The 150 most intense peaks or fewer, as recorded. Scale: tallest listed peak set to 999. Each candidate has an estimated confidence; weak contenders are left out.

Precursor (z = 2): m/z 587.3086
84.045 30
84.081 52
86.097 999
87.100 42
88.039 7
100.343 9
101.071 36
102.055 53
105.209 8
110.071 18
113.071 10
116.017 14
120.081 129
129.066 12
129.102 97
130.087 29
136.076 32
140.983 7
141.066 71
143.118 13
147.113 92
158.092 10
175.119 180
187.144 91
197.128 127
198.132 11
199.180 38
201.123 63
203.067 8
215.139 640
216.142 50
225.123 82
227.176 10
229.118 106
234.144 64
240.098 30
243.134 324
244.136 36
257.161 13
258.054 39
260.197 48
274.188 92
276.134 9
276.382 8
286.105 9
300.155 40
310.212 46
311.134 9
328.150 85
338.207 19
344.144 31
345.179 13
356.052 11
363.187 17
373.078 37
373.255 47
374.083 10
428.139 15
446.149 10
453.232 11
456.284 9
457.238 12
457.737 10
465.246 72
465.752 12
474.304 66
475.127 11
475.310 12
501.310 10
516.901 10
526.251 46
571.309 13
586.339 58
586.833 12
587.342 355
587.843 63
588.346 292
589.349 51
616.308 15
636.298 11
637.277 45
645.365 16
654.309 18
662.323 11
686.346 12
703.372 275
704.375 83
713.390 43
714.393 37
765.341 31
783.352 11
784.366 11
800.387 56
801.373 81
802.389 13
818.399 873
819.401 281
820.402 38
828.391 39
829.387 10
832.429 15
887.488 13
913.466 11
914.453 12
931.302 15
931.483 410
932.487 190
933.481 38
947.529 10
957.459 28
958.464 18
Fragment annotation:
y1 175.119
y2 274.188
y3 373.255
y4 474.304
y6 703.372
y7 818.399
y8 931.483
b2 243.134
y1-NH3 158.092
y2-NH3 257.161
y6-NH3 686.346
y7-H2O 800.387
y8-H2O 913.466
y8-NH3 914.453
y8-H2O++ 457.238
b2-H2O 225.123
b3-H2O 338.207
b4-H2O 453.232
b7-H2O 783.352
a1 102.055
a2 215.139
int LI-CO 199.180
int TV 201.123
int LI 227.176
int ID 229.118
int IDD 344.144
int DDNT 446.149
immonium E-H2O 84.045
immonium L/I 86.097
immonium D 88.039
immonium L/I isotope 87.100
a2 isotope 216.142
b2 isotope 244.136
y8-H2O++ isotope 457.737
y4 isotope 475.310
y6 isotope 704.375
y7 isotope 819.401
y7 2nd isotope 820.402
y8 isotope 932.487
Peptide call: ELIDDNTVVR, 99%
Mods: none; Cleavages seen: 7 of 9; From protein: Epithelial splicing regulatory protein 1 (ESRP1, Q6NXG1); Protein positions: 219-228; Protein's organism: Homo sapiens; Measured neutral mass: 1172.603 Da

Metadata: The sample was prepared from Homo sapiens. Experimental condition: run type: fraction series; strain: Hep3B; material: cells; health: hepatocellular carcinoma; method: Q Exactive, data-dependent LC-MS/MS; fraction: fraction 17. Note that fragmentation was by HCD.